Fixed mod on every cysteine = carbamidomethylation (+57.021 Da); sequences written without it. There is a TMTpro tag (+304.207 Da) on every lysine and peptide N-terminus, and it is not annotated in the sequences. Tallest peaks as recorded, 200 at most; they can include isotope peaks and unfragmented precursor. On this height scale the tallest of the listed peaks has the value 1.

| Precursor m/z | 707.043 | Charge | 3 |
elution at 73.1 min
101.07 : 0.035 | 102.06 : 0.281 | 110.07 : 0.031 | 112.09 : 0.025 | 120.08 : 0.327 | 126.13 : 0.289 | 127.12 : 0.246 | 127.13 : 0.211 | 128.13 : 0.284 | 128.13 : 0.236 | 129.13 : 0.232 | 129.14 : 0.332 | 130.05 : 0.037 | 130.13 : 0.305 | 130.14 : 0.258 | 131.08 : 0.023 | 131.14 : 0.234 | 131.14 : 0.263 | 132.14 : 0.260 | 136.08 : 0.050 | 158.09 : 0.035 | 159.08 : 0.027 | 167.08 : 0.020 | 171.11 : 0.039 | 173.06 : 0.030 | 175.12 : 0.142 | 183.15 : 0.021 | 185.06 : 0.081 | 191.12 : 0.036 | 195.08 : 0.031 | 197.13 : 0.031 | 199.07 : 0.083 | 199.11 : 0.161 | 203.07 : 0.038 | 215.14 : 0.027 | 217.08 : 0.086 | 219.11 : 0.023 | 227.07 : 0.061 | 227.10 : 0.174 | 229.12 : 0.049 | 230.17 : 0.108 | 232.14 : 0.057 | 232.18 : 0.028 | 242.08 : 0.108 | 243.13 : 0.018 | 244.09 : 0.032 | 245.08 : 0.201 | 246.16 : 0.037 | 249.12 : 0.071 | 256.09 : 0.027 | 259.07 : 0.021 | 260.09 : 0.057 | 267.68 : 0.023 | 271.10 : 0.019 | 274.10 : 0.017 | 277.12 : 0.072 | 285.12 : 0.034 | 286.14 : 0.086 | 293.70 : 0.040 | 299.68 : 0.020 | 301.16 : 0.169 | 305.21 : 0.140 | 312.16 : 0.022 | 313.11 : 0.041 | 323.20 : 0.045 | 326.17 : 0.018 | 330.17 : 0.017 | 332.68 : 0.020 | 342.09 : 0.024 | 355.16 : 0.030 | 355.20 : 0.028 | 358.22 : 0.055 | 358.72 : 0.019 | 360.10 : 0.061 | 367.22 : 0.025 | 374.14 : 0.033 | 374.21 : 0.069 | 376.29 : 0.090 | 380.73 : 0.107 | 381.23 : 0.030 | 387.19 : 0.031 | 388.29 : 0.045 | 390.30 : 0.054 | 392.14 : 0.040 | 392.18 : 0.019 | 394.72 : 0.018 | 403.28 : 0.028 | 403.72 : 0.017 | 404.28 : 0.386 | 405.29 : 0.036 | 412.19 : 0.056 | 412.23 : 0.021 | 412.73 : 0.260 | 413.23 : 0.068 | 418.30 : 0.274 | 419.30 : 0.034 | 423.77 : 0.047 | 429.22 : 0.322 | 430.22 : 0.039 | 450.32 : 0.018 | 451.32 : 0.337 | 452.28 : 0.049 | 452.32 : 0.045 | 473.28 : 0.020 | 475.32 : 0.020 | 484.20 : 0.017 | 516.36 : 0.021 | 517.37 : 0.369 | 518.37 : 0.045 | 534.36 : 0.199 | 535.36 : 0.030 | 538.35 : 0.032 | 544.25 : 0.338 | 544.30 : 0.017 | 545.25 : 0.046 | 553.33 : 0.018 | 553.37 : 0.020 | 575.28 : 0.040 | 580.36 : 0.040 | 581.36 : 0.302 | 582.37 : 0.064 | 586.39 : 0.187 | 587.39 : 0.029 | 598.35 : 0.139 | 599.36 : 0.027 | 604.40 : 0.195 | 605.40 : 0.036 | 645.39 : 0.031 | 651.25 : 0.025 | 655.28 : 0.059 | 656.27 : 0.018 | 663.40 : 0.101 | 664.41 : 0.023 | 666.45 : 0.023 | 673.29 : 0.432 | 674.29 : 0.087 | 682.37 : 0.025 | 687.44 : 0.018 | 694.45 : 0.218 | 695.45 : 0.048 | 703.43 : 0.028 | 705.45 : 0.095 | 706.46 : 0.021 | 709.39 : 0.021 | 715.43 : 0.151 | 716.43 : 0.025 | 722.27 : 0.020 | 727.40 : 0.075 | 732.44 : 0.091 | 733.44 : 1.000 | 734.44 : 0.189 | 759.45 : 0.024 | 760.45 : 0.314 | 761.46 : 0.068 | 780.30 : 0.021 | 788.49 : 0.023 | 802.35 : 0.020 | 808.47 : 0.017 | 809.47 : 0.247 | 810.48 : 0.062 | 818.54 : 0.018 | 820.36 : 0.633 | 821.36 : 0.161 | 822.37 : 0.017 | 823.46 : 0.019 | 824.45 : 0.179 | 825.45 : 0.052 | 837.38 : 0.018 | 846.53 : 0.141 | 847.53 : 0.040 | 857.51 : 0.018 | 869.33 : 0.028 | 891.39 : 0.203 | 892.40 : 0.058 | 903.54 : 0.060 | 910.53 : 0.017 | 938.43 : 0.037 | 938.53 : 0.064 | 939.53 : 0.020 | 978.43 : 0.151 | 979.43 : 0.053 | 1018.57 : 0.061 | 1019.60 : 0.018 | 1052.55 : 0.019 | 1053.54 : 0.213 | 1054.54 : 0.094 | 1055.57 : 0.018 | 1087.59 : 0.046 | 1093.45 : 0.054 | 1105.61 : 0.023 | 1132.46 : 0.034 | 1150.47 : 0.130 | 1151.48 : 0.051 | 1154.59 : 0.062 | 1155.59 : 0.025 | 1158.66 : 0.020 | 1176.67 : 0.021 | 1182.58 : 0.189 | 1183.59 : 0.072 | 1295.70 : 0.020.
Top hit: LYLDEDELPEM(+15.99)K, firm, 99%
Modified residues: oxidation on M11; Formula: C82[13C]14H153N15[15N]4O31S; Theoretical neutral mass: 2118.1052 Da; Intensity explained: 43%; Backbone bonds with an ion: 10 of 11
Interpreted peaks:
  451.32 y1
  129.14 reporter
  760.45 y4-CH4SO
  130.13 reporter
  581.36 b2
  126.13 reporter
  128.13 reporter
  102.06 immonium E
  418.30 b1
  131.14 reporter
  132.14 reporter
  412.73 y4++
  130.14 reporter
  809.47 b4
  127.12 reporter
  128.13 reporter
  131.14 reporter
  129.13 reporter
  694.45 b3
  1053.54 b6
  127.13 reporter
  534.36 y2-CH4SO
  1182.58 b7
  824.45 y4
  305.21 tag ion
  598.35 y2
  380.73 y4-CH4SO++
  663.40 y3-CH4SO
  1054.54 b6 iso1
  727.40 y3
  1183.59 b7 iso1
  413.23 y4++ iso1
  761.46 y4-CH4SO iso1
  582.37 b2 iso1
  810.48 b4 iso1
  1154.59 a7
  360.10 int(DED)
  390.30 a1
  825.45 y4 iso1
  136.08 immonium Y
  695.45 b3 iso1
  452.32 y1 iso1
  419.30 b1 iso1
  374.14 int(PEM(+15.99))
  535.36 y2-CH4SO iso1
  381.23 y4-CH4SO++ iso1
  355.20 y3-H2O++
  599.36 y2 iso1
  1155.59 a7 iso1
  342.09 int(DED-H2O)
  666.45 a3
  664.41 y3-CH4SO iso1
  267.68 y2-CH4SO++
  709.39 y3-H2O
  299.68 y2++
  553.37 a2
  392.18 int(YLD)
  403.72 y4-H2O++

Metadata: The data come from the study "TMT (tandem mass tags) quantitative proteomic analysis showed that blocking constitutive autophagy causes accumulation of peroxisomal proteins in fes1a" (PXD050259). The biological material was derived from Arabidopsis thaliana. Experimental condition: material: seedlings; medium: MS solid medium. Digestion: trypsin. Fragmentation by HCD; spectra measured on Q Exactive HF.